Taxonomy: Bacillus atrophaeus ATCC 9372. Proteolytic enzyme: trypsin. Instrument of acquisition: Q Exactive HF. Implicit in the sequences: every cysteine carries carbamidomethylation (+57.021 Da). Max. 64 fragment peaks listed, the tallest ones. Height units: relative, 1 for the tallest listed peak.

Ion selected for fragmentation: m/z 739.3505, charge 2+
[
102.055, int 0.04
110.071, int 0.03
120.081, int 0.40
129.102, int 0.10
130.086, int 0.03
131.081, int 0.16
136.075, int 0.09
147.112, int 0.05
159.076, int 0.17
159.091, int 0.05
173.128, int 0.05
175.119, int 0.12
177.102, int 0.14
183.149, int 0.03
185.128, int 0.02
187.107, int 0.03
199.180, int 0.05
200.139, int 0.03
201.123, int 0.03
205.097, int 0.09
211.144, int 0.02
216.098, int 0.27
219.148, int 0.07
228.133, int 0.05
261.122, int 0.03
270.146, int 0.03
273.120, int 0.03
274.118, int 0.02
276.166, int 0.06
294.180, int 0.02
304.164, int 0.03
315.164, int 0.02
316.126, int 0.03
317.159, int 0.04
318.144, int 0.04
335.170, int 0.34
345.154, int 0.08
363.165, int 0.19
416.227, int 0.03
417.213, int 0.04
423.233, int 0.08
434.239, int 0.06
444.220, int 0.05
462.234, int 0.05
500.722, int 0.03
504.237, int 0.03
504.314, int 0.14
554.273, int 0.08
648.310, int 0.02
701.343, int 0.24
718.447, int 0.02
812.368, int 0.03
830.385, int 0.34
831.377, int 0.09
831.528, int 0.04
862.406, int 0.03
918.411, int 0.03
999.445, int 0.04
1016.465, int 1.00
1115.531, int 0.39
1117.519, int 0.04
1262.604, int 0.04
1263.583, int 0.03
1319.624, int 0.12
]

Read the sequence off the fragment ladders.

The precursor's neutral mass is 1476.686 Da, given m/z 739.3505 and charge 2+.

y ions in order from the C-terminus, measured from water plus a proton (19.018):
y1 175.119: +156.101 = R
y2 276.166: +101.047 = T
y3 423.233: +147.067 = F
y4 554.273: +131.040 = M
y5 701.343: +147.070 = F
y6 830.385: +129.042 = E
y7 1016.465: +186.080 = W
y8 1115.531: +99.066 = V
y9 1262.604: +147.073 = F
y10 1319.624: +57.020 = G
The last y ion falls 158.07 short of MH+, which corresponds to a mass that would fit A + S, or G + T

We read the b series from the N-terminus, starting from a proton (1.007):
b2 159.076: +158.069 = a mass that would fit A + S, or G + T
b3 216.098: +57.022 = G
b4 363.165: +147.067 = F
b5 462.234: +99.069 = V
b6 648.310: +186.076 = W

Result: [158.069]GFVWEFMFTR, incomplete where a mass is shown.

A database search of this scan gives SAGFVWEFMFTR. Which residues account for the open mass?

158.069 Da is SA, whose residues add up to 158.069.
Peptide mass: 1476.686 Da (calculated).

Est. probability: 99%
Peak annotations:
y1	175.119
y2	276.166
y3	423.233
y4	554.273
y5	701.343
y6	830.385
y7	1016.465
y8	1115.531
y9	1262.604
y10	1319.624
b2	159.076
b3	216.098
b4	363.165
b5	462.234
b6	648.310
y6-H2O	812.368
y7-NH3	999.445
b4-H2O	345.154
b5-H2O	444.220
a2	131.081
a4	335.170
a5	434.239
int. GF-CO	177.102
int. GF	205.097
int. GFV	304.164
int. WE	316.126
immonium E	102.055
immonium F	120.081
immonium W	159.091